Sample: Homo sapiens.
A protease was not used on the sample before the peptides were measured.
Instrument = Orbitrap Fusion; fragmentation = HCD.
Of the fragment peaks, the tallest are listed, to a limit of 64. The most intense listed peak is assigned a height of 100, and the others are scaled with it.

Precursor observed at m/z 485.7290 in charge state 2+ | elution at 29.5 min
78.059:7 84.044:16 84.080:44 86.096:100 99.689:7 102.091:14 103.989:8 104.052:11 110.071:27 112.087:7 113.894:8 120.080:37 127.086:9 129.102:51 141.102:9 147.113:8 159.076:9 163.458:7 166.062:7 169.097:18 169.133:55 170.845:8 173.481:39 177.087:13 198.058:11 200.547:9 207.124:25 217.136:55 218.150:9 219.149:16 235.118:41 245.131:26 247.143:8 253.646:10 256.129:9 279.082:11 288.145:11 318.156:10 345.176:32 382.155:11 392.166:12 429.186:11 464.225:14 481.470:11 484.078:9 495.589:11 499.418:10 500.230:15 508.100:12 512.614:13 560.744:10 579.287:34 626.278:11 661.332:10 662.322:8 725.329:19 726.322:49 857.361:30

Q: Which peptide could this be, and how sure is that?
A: {"IMM[+15.9949]PHPASA": "99%"}

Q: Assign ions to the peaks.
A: 177.087 (y2+); 345.176 (y4+); 579.287 (y6+); 726.322 (y7+); 857.361 (y8+); 429.186 (y8++); 245.131 (b2+); 392.166 (b3+); 626.278 (b5+); 159.076 (y2-H2O+); 464.225 (y5-H2O+); 662.322 (y7-CH4SO+); 217.136 (a2+); 256.129 (internal PAS); 382.155 (internal M[+15.9949]PH); 86.096 (imm L/I); 104.052 (imm M); 110.071 (imm H)